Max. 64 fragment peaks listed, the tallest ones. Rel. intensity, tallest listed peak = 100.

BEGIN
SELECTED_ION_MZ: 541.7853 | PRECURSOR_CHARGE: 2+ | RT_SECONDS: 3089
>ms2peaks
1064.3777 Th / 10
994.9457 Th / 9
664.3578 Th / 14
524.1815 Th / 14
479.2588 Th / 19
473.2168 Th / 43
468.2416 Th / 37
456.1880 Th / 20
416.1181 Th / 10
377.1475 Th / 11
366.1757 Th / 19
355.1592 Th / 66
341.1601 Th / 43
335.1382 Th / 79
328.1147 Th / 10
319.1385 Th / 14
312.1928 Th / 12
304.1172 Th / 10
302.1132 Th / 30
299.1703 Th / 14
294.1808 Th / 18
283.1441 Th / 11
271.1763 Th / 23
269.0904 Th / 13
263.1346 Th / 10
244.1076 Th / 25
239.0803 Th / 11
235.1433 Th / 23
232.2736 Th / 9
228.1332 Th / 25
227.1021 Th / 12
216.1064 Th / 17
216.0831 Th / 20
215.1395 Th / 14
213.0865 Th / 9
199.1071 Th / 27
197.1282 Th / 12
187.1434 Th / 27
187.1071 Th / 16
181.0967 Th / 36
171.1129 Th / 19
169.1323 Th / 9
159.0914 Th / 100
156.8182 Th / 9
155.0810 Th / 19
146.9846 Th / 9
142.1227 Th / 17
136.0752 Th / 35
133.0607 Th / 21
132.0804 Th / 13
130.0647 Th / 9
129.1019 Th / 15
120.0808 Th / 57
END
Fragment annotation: [(133.0607, "y1"), (319.1385, "y2"), (473.2168, "y4"), (171.1129, "b2"), (228.1332, "b3"), (299.1703, "b4"), (302.1132, "y2-NH3"), (456.1880, "y4-NH3"), (479.2588, "b6-H2O"), (271.1763, "a4"), (294.1808, "PTI-H2O internal"), (312.1928, "PTI internal"), (341.1601, "PGW internal"), (159.0914, "imm. W")]
Likeliest peptide: IGGAPTIPGWN
Assignment confidence: firm, 99%
Next best: n/a
Molecular formula: C50H75N13O14; Monoisotopic mass: 1081.5556 Da; Precursor mass error: +0.4 ppm; Explained intensity: 34%; Cleavages seen: 6 of 10; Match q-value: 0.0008; Observed mass: 1081.556 Da; Peptide ends: one end was not made by the enzyme

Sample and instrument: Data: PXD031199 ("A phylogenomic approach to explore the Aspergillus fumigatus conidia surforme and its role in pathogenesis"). Recorded for this sample: material: conidial surface peptides (trypsin shaving); medium: potato dextrose agar. enzyme=trypsin. The instrument was Q Exactive HF.